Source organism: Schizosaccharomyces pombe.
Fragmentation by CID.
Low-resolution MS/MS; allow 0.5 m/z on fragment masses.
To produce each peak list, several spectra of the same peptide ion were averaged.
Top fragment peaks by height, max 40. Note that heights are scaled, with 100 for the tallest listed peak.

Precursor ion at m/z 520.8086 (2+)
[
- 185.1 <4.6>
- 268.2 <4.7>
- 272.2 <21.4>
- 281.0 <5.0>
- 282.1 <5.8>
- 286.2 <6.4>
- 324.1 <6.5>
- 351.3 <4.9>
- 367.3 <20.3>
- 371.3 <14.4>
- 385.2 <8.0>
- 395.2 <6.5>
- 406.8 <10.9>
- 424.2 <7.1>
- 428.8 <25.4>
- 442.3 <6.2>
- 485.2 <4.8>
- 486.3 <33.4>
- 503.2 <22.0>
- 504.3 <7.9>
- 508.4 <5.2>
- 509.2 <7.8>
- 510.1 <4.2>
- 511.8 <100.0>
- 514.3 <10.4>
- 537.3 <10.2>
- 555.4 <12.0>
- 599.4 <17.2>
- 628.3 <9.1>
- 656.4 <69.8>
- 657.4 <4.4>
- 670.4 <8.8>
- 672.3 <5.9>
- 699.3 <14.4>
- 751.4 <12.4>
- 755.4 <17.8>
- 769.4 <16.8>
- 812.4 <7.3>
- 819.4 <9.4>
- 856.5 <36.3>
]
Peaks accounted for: parent-H2O^2+ 511.8; y6 656.4; y8 856.5; y4 486.3; y8^2+ 428.8; y2 272.2; b4-H2O 367.3; y7 755.4; y5 599.4; b8 769.4; y3 371.3; b8-H2O 751.4; b6 555.4; b6-H2O 537.3; b7 670.4; b4 385.2; b5-H2O 424.2; b3 286.2; b5 442.3; b3-H2O 268.2; b2 185.1; y6 isotope 657.4
Plausible peptides:
#1 AITVGIDVPR 0.99
Modifications: none; Calculated mass: 1039.6026 Da; Matched intensity: 76%; Bonds covered: 7 of 9; Order taken from the database: A1-I2, P9-R10